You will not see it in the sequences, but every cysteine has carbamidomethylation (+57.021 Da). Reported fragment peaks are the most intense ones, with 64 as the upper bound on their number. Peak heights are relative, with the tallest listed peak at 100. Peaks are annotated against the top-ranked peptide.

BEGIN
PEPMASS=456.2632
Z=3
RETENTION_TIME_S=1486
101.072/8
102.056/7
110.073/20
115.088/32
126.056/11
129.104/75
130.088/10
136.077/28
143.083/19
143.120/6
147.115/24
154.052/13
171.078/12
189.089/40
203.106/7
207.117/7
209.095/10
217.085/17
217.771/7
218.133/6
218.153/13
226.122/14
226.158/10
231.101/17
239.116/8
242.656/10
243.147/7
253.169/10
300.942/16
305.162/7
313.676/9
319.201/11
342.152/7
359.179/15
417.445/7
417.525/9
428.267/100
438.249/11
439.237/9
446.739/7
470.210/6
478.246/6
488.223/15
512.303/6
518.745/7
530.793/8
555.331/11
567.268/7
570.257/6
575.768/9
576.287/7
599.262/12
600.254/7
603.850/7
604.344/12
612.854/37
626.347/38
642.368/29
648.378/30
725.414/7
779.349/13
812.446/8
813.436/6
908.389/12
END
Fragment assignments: 147.115 -> y1 | 218.153 -> y2 | 319.201 -> y3 | 555.331 -> y5 | 642.368 -> y6 | 612.854 -> y11^2 | 143.083 -> b2 | 207.117 -> b4^2 | 512.303 -> b5 | 626.347 -> b6 | 313.676 -> b6^2 | 725.414 -> b7 | 812.446 -> b8 | 129.104 -> y1-H2O | 130.088 -> y1-NH3 | 438.249 -> y4-H2O | 439.237 -> y4-NH3 | 603.850 -> y11-H2O^2 | 604.344 -> y11-NH3^2 | 239.116 -> b3-H2O | 305.162 -> b6-NH3^2 | 115.088 -> a2 | 110.073 -> immonium H
Peptide candidates:
- AANRVNVSVHTAK (secure, 99%)
PTMs: none | Molecular formula: C57H99N21O18 | Explained intensity: 43% | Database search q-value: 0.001 | Measured neutral mass: 1365.768 Da | Residues the ladder does not order: N3-R4, V9-H10

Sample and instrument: Sample conditions: material: bacterial cells; medium: meat simulation medium; time: exponential growth phase. The peptides result from digestion with trypsin. Acquisition details: instrument Q Exactive HF-X, fragmentation HCD.